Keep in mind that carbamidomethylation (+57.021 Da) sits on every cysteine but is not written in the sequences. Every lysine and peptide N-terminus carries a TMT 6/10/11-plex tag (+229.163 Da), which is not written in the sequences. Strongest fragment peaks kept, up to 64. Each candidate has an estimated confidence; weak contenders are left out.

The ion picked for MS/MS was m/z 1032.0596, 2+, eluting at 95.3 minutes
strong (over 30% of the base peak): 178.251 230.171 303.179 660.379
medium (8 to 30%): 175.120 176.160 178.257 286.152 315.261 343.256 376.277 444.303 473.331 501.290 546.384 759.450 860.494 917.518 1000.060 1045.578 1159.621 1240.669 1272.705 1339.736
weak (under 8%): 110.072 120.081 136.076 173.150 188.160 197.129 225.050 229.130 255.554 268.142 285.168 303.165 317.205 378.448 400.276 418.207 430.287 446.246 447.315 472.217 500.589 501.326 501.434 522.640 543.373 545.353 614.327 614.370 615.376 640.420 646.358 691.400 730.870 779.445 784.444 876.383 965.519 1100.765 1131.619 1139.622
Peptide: LTTDVTGQNLIM[Oxidation]LDQR
Estimated confidence: 0.99
Chemical formula: C84[13C]4H152N23[15N]O30S
Calculated monoisotopic mass: 2062.0931 Da
Intensity explained: 63%
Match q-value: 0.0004
From protein: Polypeptide-transport-associated domain protein FtsQ-type (Dhaf_4059, B8FT53)
Residues: 54-69
Organism: Desulfitobacterium hafniense
Neutral mass: 2062.105 Da
Order not fixed by the main ion series: I11-L13
Fragment annotation: y1+ 175.120, tag ion 230.171, y2-H2O+ 285.168, y2-NH3+ 286.152, y2+ 303.179, a1+ 315.261, b1+ 343.256, y3+ 418.207, b2+ 444.303, b3+ 545.353, y5-CH4SO+ 614.327, b4+ 660.379, b5+ 759.450, b6+ 860.494, b7+ 917.518, parent-CH4SO++ 1000.060, b8+ 1045.578, a9+ 1131.619, y10-CH4SO+ 1139.622, b9+ 1159.621, y11-CH4SO+ 1240.669, b10+ 1272.705, y12-CH4SO+ 1339.736

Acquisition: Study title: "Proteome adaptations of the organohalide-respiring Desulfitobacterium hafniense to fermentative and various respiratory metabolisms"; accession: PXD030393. Species of origin: Desulfitobacterium hafniense DCB-2. Conditions of this sample: strain: DCB-2; material: cells; extract: OFF-Gel peptide fraction; fraction: 01. The protease here was trypsin. Tandem mass spectra were obtained on Orbitrap Fusion Lumos by means of HCD fragmentation.